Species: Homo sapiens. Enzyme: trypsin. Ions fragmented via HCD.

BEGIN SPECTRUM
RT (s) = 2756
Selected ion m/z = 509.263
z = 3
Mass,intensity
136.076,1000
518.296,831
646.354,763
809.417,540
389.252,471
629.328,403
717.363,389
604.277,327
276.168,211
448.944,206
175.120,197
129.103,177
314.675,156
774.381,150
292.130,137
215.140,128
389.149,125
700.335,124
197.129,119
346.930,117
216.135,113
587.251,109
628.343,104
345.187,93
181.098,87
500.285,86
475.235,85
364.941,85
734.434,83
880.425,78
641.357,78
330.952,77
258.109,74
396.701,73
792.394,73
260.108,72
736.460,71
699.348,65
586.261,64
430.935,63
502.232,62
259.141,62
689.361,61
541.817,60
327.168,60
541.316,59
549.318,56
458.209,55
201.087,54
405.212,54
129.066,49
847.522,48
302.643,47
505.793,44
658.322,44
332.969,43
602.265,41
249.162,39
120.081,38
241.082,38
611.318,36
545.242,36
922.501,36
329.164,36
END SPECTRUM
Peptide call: SKMQEIYQELTR
Chance of being right: 98%
Modifications: none
Calculated mass: 1524.7606 Da
Explained intensity: 78%
Organism: Homo sapiens
Neutral mass: 1524.767 Da
Peak labels:
* 175.120 = y1
* 276.168 = y2
* 389.252 = y3
* 518.296 = y4
* 646.354 = y5
* 809.417 = y6
* 405.212 = y6 2+
* 922.501 = y7
* 216.135 = b2
* 475.235 = b4
* 604.277 = b5
* 302.643 = b5 2+
* 717.363 = b6
* 880.425 = b7
* 259.141 = y2-NH3
* 500.285 = y4-H2O
* 628.343 = y5-H2O
* 629.328 = y5-NH3
* 314.675 = y5-H2O 2+
* 792.394 = y6-NH3
* 396.701 = y6-NH3 2+
* 329.164 = b3-H2O
* 458.209 = b4-NH3
* 586.261 = b5-H2O
* 587.251 = b5-NH3
* 699.348 = b6-H2O
* 700.335 = b6-NH3
* 197.129 = LT-H2O internal
* 215.140 = LT internal
* 258.109 = QE internal
* 260.108 = MQ internal
* 292.130 = YQ internal
* 389.149 = MQE internal
* 502.232 = MQEI internal
* 136.076 = imm(Y)